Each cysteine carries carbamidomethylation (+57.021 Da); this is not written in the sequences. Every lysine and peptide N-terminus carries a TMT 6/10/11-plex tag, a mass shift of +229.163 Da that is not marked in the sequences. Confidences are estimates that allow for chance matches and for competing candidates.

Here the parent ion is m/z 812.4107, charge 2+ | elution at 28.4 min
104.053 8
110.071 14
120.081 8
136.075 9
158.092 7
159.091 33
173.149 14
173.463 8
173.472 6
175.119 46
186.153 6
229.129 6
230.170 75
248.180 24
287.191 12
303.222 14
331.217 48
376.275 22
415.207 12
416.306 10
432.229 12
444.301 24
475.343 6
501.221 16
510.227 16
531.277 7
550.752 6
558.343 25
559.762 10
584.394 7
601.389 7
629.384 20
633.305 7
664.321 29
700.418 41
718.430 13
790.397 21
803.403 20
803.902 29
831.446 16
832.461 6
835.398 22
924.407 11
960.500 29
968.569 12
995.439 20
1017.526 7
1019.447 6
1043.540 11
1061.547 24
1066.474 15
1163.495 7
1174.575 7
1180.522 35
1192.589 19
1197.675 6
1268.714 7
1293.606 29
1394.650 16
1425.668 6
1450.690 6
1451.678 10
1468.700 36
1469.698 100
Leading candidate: TINAAMETMWAR (confident, 99%)
Mods: only the fixed ones; Monoisotopic mass: 1622.8112 Da; Precursor error: -2.7 ppm; Bonds covered: 9 of 11; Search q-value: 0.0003; Species: Chaetomium thermophilum; Order not shown by the fragments: M6-E7, W10-A11
Annotated peaks:
immonium M: 104.053
y1-17: 158.092
immonium W: 159.091
y1: 175.119
y2-17: 229.129
whole tag: 230.170
a1: 303.222
b1: 331.217
y3-17: 415.207
a2: 416.306
b2: 444.301
b3: 558.343
a4: 601.389
b4: 629.384
y5: 664.321
b5: 700.418
p-18(2+): 803.403
p-17(2+): 803.902
y7: 924.407
b7: 960.500
y8: 995.439
b8-18: 1043.540
b8: 1061.547
y9: 1066.474
y10-17: 1163.495
b9-18: 1174.575
y10: 1180.522
b9: 1192.589
y11: 1293.606

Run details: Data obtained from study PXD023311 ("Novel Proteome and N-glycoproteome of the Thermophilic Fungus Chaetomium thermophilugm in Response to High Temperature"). The sample was obtained from Thermochaetoides thermophila. The sample: strain: CGMCC 3.17990; material: mycelium; medium: CCM medium; time: 3 days growth; temperature: 30, 50 and 55 °C mixed in one TMT set; fraction: 18. Enzymatic digestion was performed using trypsin. Fragmentation: HCD; instrument: Q Exactive Plus.